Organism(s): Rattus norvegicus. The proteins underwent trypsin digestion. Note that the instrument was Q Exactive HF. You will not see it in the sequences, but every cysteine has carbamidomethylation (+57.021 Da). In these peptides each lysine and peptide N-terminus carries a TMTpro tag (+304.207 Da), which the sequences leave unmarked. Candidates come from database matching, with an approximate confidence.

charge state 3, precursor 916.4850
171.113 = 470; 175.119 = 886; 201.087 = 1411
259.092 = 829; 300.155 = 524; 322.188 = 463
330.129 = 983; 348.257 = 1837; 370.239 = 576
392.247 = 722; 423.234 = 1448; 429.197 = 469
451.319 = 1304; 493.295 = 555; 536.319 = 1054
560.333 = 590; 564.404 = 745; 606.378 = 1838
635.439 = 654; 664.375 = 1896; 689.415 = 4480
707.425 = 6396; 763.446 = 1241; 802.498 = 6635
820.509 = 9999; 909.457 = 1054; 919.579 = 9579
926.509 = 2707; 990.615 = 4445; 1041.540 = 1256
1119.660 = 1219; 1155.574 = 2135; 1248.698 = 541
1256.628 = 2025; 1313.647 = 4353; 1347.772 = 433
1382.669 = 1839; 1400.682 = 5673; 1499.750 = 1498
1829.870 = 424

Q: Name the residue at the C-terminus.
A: Arginine (R)

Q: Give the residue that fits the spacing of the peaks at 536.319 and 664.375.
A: The gap amounts to 128.056; the matching residue is glutamine (Q) at residue mass 128.059.

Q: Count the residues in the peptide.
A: It has 22 residues.

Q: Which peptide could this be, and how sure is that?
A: STITIVAEEVSGTNDYVQLTFR (prob. 99%)

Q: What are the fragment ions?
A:
820.509: b5
919.579: b6
802.498: b5-H2O
707.425: b4
1400.682: y12
689.415: b4-H2O
990.615: b7
1313.647: y11
926.509: y7
1155.574: y9
1256.628: y10
664.375: y5
1382.669: y12-H2O
606.378: b3
1499.750: y13
423.234: y3
201.087: int. AE
1041.540: y8
763.446: y6
1119.660: b8
536.319: y4
330.129: int. AEE
175.119: y1
259.092: int. EE
392.247: b1
493.295: b2
1248.698: b9
300.155: int. VAE
171.113: int. VA
429.197: int. VAEE
322.188: y2
1347.772: b10

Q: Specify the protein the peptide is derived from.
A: Copine-6 (Cpne6, A6KH05), residues 138 to 159.

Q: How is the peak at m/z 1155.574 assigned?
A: The identity of the m/z 1155.574 peak is y9: the last 9 residues (NDYVQLTFR), charge 1+.

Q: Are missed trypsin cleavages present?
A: Zero.

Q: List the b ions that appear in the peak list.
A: b1, b2, b3, b4, b5, b6, b7, b8, b9 and b10.